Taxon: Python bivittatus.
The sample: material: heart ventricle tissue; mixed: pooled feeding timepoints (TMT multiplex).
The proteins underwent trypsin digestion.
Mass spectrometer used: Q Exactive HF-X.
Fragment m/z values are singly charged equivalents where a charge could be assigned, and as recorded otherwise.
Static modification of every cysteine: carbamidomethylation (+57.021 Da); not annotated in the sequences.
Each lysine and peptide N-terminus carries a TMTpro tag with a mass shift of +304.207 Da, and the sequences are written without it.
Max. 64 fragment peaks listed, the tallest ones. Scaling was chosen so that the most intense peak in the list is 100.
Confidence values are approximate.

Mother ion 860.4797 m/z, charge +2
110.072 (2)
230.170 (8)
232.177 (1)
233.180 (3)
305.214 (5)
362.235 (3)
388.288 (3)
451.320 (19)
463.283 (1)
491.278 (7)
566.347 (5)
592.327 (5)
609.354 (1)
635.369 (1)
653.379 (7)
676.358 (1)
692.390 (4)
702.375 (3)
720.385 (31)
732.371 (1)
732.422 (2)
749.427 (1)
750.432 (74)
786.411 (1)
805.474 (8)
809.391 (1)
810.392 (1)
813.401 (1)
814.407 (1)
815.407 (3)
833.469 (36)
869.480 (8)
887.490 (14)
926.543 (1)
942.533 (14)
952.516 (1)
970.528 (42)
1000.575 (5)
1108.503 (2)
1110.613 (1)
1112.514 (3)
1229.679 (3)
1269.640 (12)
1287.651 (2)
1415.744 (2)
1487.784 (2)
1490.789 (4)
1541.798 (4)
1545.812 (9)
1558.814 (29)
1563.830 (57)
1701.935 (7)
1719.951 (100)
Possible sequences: {"GETQIHPSDK": "99%"}
Modifications: only the fixed ones; Elemental formula: C62[13C]14H124N16[15N]4O24; Calculated monoisotopic mass: 1718.9448 Da; Error: +0.0 ppm; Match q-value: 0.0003; From protein: Titin (TTN, A0A9F5I8Y1); Location: 6893-6902; Precursor neutral mass: 1718.945 Da; Stretches of unproven order: none
Annotated peaks: 451.320 (y1) | 566.347 (y2) | 653.379 (y3) | 750.432 (y4) | 887.490 (y5) | 1000.575 (y6) | 1229.679 (y8) | 362.235 (b1) | 491.278 (b2) | 592.327 (b3) | 720.385 (b4) | 833.469 (b5) | 970.528 (b6) | 1269.640 (b9) | 635.369 (y3-H2O) | 732.422 (y4-H2O) | 869.480 (y5-H2O) | 1110.613 (y7-H2O) | 702.375 (b4-H2O) | 952.516 (b6-H2O) | 463.283 (a2) | 692.390 (a4) | 805.474 (a5) | 942.533 (a6) | 1719.951 (prec) | 110.072 (Imm-H) | 305.214 (tag ion)